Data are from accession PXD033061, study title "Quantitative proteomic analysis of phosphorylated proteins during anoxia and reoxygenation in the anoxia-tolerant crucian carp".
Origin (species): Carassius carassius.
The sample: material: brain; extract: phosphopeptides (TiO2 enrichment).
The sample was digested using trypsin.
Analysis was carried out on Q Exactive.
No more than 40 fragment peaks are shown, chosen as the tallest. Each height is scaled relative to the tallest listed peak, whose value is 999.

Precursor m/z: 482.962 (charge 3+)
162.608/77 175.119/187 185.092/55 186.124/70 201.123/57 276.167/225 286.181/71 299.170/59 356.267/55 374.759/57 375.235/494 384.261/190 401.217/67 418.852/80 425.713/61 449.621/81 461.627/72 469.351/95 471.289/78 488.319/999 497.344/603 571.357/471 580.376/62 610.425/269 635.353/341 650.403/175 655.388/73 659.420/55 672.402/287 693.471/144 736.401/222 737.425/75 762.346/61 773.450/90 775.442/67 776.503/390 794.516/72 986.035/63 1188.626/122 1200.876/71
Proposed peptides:
- LK(me)GAILTTM(ox)LVTR	85%
Modified residues: methylation on K2 and oxidation on M9
Elemental formula: C64H119N17O18S
Monoisotopic mass: 1445.8640 Da
Share of listed intensity explained: 72%
Backbone bonds with an ion: 9 of 12
Residues the ladder does not order: L1-A4
Peak annotations: y4 = 488.319, b5 = 497.344, y3 = 375.235, y5-CH4SO = 571.357, y5 = 635.353, y6-CH4SO = 672.402, b6 = 610.425, y2 = 276.167, y6 = 736.401, b4 = 384.261, y1 = 175.119, b7-H2O = 693.471, a5 = 469.351, y7-CH4SO = 773.450, y4-NH3 = 471.289, b8-H2O = 794.516, p-CH4SO+++ = 461.627, int VT = 201.123, a4 = 356.267